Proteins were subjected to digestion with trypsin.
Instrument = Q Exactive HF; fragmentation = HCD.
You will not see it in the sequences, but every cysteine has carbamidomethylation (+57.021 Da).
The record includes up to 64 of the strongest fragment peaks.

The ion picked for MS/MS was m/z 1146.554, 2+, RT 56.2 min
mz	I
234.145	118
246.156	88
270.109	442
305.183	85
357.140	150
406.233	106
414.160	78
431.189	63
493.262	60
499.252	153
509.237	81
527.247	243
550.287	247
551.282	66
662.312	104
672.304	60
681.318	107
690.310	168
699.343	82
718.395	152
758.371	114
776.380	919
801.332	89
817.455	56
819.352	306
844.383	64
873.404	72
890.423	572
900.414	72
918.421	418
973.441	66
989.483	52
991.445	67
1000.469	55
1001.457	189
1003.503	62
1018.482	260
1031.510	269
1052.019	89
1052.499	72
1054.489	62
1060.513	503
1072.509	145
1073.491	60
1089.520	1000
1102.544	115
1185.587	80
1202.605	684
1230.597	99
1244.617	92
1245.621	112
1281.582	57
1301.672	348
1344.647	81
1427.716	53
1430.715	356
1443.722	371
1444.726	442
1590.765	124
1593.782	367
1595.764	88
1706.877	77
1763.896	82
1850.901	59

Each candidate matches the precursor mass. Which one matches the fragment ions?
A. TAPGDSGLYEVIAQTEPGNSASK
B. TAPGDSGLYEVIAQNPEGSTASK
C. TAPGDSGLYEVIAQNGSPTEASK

Option B. b and y ions matched: 15 for A, 18 for B and 16 for C.

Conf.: 0.99
Annotation:
| m/z | ion |
|---|---|
| 234.145 | y2 |
| 270.109 | int PGD |
| 305.183 | y3 |
| 357.140 | int PGDS |
| 406.233 | y4 |
| 414.160 | int PGDSG |
| 493.262 | y5 |
| 527.247 | int PGDSGL |
| 550.287 | y6 |
| 681.318 | b8-H2O |
| 758.371 | y8-H2O |
| 776.380 | y8 |
| 844.383 | b9-H2O |
| 873.404 | y9-NH3 |
| 890.423 | y9 |
| 991.445 | b10 |
| 1000.469 | y10-H2O |
| 1001.457 | y10-NH3 |
| 1018.482 | y10 |
| 1060.513 | y21++ |
| 1072.509 | b11-H2O |
| 1089.520 | y11 |
| 1185.587 | b12-H2O |
| 1202.605 | y12 |
| 1301.672 | y13 |
| 1430.715 | y14 |
| 1593.782 | y15 |
| 1595.764 | b16-H2O |
| 1706.877 | y16 |
| 1763.896 | y17 |
| 1850.901 | y18 |